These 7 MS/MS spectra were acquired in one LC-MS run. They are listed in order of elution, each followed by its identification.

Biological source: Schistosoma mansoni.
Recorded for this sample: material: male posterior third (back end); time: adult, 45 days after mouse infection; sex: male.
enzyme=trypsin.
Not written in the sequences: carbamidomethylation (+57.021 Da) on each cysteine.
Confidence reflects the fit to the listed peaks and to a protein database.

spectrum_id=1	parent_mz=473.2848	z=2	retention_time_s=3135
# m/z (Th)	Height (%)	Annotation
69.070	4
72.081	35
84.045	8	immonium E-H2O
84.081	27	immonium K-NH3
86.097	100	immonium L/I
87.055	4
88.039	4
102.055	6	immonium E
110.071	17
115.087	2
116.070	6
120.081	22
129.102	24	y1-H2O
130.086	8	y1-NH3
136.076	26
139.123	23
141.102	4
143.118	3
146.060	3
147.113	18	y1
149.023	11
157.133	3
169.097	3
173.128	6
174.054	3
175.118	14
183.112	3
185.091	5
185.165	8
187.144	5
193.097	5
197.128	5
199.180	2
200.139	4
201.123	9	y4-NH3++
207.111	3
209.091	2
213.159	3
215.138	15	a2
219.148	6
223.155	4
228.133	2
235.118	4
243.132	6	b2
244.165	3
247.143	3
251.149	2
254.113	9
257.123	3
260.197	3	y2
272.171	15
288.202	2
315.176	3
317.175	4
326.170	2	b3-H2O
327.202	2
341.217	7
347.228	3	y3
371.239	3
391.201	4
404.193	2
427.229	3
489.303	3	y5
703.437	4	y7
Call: IETLAASIK
Match probability: 0.99
Modifications: none; Calculated monoisotopic mass: 944.5542 Da; Share of listed intensity explained: 43%; Source protein: CAAX prenyl protease (G4VC95); Position in protein: 248-256; Species: Schistosoma mansoni

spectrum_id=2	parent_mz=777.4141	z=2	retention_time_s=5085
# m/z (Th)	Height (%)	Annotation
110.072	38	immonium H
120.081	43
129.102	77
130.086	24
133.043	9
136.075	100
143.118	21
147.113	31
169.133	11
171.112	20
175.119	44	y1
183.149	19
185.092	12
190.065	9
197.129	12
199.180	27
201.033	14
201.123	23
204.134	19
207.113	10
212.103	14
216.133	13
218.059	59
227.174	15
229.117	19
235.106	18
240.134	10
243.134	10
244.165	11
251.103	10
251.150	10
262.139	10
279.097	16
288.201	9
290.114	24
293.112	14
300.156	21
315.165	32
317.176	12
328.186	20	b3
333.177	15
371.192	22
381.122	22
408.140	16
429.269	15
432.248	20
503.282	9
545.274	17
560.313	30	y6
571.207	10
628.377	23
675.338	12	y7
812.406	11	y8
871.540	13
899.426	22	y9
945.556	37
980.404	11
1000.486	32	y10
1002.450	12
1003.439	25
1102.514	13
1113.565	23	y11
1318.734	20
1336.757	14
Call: VDILLTSHDAGGLSR
Match probability: 0.99
Modifications: none; Calculated monoisotopic mass: 1552.8209 Da; Share of listed intensity explained: 17%; Source protein: 4a-hydroxytetrahydrobiopterin dehydratase (G4VKX2); Position in protein: 102-116; Species: Schistosoma mansoni

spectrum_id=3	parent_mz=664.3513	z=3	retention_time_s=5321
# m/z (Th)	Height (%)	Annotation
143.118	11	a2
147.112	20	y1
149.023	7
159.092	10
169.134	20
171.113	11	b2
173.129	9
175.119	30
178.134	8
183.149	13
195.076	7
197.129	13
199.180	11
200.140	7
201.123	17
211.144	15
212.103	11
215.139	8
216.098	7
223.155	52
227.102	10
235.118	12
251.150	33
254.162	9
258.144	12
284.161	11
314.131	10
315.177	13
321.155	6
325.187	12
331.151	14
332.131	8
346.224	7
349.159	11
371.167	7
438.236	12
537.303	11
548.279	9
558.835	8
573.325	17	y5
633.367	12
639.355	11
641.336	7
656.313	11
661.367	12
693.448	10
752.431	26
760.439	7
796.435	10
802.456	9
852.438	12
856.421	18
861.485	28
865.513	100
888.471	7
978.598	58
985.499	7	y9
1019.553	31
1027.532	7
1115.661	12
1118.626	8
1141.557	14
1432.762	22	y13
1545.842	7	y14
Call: VAM[+15.9949]QLPRPPPPSMPESLK
Match probability: 0.90
Modifications: oxidation on M3; Calculated monoisotopic mass: 1990.0380 Da; Share of listed intensity explained: 10%; Source protein: Phosphate carrier protein, mitochondrial (G4V6T6); Position in protein: 288-305; Species: Schistosoma mansoni

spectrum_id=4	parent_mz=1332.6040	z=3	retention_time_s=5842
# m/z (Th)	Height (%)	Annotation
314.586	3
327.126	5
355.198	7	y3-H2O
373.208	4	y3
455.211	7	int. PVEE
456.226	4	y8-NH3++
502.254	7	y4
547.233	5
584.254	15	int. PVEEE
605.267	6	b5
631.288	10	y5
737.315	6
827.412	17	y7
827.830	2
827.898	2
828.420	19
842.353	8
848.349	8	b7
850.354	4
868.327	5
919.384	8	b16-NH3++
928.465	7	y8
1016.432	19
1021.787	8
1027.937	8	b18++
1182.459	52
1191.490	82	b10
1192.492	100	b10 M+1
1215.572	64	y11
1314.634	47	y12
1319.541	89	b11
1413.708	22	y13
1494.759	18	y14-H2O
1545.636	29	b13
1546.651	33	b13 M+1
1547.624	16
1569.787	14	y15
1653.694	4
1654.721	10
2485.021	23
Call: FADDRNEVEDQPEHATAENEEGVVVGTETPVEEEPK
Match probability: 0.90
Modifications: none; Calculated monoisotopic mass: 3994.7828 Da; Share of listed intensity explained: 76%

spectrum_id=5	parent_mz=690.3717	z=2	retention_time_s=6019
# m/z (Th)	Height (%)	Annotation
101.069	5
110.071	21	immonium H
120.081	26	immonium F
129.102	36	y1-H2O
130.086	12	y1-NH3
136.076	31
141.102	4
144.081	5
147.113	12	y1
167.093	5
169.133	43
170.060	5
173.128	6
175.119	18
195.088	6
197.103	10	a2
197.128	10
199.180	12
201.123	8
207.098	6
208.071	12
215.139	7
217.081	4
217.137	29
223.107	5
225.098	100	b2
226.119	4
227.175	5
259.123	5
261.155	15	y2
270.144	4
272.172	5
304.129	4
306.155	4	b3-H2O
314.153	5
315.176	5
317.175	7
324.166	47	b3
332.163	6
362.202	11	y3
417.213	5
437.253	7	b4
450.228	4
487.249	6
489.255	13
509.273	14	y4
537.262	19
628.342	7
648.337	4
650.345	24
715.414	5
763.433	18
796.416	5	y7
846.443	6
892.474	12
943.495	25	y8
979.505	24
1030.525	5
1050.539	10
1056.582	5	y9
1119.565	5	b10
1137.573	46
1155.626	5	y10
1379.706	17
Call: SHVLFSSIFTNK
Match probability: 0.99
Modifications: none; Calculated monoisotopic mass: 1378.7245 Da; Share of listed intensity explained: 42%; Source protein: Uncharacterized protein (A0A5K4FAK2); Position in protein: 119-130; Species: Schistosoma mansoni
Probably mixed in: LMSASEILSSTSR (2+, m/z 691.35): y1 175.12, b3 332.16, y4 450.23, y5 537.26, y6 650.35, y7 763.43, y8 892.47, y9 979.51, y10 1050.54, y11 1137.57

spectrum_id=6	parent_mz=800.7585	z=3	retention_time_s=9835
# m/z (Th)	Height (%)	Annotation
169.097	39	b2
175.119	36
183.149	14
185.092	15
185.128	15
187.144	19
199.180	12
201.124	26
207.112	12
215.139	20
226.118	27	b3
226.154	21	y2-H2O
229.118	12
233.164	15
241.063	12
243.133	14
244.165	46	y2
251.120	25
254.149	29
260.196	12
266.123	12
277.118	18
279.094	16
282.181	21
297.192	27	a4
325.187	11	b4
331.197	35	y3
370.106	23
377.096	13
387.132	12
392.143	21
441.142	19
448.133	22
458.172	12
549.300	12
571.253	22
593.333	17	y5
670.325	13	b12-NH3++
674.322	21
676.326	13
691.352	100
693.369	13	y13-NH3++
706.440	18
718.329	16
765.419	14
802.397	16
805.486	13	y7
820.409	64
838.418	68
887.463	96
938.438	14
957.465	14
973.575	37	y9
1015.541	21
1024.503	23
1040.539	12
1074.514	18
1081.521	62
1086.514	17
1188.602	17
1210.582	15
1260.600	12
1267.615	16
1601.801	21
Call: APGVFEFLHQETAPAIVYVSPK
Match probability: 0.90
Modifications: none; Calculated monoisotopic mass: 2399.2525 Da; Share of listed intensity explained: 20%; Source protein: Dolichyl-diphosphooligosaccharide-proteinglycos yl transferase-related (G4VH66); Position in protein: 123-144; Species: Schistosoma mansoni
Probably mixed in: YDLEGWFPGSGAFR (2+, m/z 801.37): y1 175.12, y7 691.35, y8 838.42, y9 1024.50, y10 1081.52

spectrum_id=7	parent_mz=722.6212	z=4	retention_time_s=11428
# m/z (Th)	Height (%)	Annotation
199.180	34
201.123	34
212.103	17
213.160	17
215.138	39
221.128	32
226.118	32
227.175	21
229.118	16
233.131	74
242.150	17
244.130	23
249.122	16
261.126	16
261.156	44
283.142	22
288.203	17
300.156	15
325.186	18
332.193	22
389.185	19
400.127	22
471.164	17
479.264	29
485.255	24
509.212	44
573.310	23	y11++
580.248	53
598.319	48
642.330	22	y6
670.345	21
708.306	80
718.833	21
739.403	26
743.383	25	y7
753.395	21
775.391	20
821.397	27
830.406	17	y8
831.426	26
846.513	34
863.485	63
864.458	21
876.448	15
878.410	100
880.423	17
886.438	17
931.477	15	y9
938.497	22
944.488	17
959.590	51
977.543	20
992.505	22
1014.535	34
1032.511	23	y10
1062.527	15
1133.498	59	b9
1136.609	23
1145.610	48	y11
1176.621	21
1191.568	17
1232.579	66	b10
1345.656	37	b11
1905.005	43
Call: NHIMEHLEEVILGQVLTTSTGQNPAR
Match probability: 0.90
Modifications: none; Calculated monoisotopic mass: 2886.4658 Da; Share of listed intensity explained: 18%; Source protein: Acetyl-CoA acetyltransferase, cytosolic (A0A5K4F2Y1); Position in protein: 55-80; Species: Schistosoma mansoni